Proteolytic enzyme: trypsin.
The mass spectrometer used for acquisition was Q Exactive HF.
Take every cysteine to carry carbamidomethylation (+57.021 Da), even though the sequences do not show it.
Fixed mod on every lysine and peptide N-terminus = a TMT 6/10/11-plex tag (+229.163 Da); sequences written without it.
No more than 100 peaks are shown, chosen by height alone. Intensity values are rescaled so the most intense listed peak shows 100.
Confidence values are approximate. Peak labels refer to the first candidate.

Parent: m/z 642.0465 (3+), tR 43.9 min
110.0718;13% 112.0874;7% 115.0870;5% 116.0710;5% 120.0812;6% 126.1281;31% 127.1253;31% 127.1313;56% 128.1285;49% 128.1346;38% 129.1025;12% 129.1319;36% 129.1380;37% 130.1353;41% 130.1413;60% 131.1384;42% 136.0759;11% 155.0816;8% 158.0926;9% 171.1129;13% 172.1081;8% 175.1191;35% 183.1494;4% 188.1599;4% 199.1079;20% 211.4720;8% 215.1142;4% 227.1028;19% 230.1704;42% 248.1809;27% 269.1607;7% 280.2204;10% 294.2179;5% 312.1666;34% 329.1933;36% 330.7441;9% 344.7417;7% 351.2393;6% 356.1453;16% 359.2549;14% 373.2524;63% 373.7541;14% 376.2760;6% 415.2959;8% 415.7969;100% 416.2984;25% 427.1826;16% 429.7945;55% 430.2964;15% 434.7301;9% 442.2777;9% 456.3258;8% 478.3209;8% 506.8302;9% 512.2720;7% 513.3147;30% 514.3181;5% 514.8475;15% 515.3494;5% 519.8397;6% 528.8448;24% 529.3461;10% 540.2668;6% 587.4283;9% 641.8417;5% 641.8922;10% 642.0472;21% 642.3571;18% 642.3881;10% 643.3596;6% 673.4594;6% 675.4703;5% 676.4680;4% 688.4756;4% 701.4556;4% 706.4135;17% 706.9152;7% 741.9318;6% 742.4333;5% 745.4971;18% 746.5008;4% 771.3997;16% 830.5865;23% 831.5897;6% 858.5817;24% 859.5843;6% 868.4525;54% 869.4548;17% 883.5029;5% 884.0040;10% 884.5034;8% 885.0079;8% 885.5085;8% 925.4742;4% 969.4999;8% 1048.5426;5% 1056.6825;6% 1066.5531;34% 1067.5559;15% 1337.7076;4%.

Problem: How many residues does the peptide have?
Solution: Number of residues: 14.

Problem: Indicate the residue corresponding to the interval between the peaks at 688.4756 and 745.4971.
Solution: Observed 57.0215, residue mass 57.0215, matched to glycine (G).

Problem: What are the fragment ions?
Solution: R-NH3 immonium = 112.0874, reporter = 126.1281, reporter = 127.1253, reporter = 127.1313, reporter = 128.1285, reporter = 128.1346, reporter = 129.1319, reporter = 129.1380, reporter = 130.1353, reporter = 130.1413, reporter = 131.1384, internal PG = 155.0816, y1-NH3 = 158.0926, internal GL = 171.1129, y1 = 175.1191, internal PT = 199.1079, y2-NH3 = 215.1142, internal PE = 227.1028, whole tag = 230.1704, b1(2+) = 294.2179, y3-NH3 = 312.1666, y3 = 329.1933, b2(2+) = 344.7417, internal PEE = 356.1453, b3(2+) = 373.2524, b3(2+) M+1 = 373.7541, internal PEEA = 427.1826, b4(2+) = 429.7945, b4(2+) M+1 = 430.2964, y8(2+) = 434.7301, y4 = 442.2777, b5(2+) = 478.3209, y5 = 513.3147, y5 M+1 = 514.3181, b6-H2O(2+) = 519.8397, b6(2+) = 528.8448, b6(2+) M+1 = 529.3461, internal PEEAL = 540.2668, b1 = 587.4283, parent(3+) = 642.0472, b2 = 688.4756, b9(2+) = 706.4135, b9(2+) M+1 = 706.9152, b10(2+) = 741.9318, b10(2+) M+1 = 742.4333, b3 = 745.4971, b3 M+1 = 746.5008, y7 = 771.3997, a4 = 830.5865, a4 M+1 = 831.5897, b4 = 858.5817, b4 M+1 = 859.5843, y8 = 868.4525, y8 M+1 = 869.4548, y9 = 969.4999, y10-H2O = 1048.5426, b6 = 1056.6825, y10 = 1066.5531, y10 M+1 = 1067.5559, y13 = 1337.7076

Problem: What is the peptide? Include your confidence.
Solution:
  KTGLPTPEEALPGR (prob. 99%)